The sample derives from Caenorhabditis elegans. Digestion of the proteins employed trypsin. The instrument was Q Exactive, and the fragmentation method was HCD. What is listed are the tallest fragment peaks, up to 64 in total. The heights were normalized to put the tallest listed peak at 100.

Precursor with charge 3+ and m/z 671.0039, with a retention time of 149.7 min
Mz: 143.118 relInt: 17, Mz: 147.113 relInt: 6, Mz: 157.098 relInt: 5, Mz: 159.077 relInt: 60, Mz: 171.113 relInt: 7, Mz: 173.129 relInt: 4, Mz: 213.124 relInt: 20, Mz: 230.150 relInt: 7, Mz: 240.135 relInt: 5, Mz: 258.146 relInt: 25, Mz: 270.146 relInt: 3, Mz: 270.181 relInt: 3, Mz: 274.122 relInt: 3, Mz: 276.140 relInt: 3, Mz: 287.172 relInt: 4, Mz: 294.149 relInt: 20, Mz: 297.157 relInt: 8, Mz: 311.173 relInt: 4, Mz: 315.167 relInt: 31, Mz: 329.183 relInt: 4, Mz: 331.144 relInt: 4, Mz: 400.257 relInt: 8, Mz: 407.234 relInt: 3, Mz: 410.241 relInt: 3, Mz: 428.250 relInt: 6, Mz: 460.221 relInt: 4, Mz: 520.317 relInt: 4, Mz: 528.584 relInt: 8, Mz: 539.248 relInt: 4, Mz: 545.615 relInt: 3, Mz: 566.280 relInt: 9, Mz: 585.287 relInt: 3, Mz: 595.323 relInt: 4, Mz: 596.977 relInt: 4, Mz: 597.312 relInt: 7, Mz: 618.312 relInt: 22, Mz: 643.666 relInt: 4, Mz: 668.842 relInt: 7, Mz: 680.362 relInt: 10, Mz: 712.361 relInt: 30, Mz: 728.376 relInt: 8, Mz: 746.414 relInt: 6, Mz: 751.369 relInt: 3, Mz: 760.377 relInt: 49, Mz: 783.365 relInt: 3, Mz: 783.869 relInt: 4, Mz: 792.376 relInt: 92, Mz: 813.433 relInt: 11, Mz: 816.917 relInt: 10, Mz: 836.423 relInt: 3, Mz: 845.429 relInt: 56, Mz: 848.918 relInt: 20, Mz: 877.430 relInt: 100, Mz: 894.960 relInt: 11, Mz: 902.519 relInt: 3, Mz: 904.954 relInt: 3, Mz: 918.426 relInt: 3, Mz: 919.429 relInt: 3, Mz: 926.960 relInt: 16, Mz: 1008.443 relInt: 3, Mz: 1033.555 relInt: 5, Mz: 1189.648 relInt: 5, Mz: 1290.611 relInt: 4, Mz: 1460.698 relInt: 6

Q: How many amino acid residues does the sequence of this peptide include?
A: It contains 18 residues.

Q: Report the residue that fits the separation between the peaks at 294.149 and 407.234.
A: The residue mass of leucine or isoleucine (L/I) is 113.084, which matches the gap of 113.085.

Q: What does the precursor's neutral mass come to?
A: The calculation (m/z − 1.00728) × 3 returns 2009.990 Da.

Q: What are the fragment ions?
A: int. AV-CO 143.118, y1 147.113, int. VG 157.098, b2 159.077, int. AV 171.113, a3 230.150, b3-H2O 240.135, b3 258.146, int. VGI 270.181, int. IC(+57.02) 274.122, y2-H2O 276.140, a4 287.172, y2 294.149, b4-H2O 297.157, b4 315.167, int. GIC(+57.02) 331.144, a5 400.257, y3 407.234, b5-H2O 410.241, b5 428.250, y4 520.317, y15^3 585.287, y10^2 595.323, y16^3 618.312, y11^2 668.842, y12-CH4SO^2 680.362, y12^2 712.361, y6 746.414, y13-CH4SO^2 760.377, y13-H2O^2 783.365, y13-NH3^2 783.869, y13^2 792.376, y14-CH4SO^2 816.917, y15-CH4SO^2 845.429, y14^2 848.918, y15^2 877.430, y16-CH4SO^2 894.960, y7 902.519, y16^2 926.960, y8 1033.555, y10 1189.648

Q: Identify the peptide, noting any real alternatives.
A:
  SAVGIC(+57.02)SM(+15.99)GVMRPELIM(+15.99)K (confidence 99%)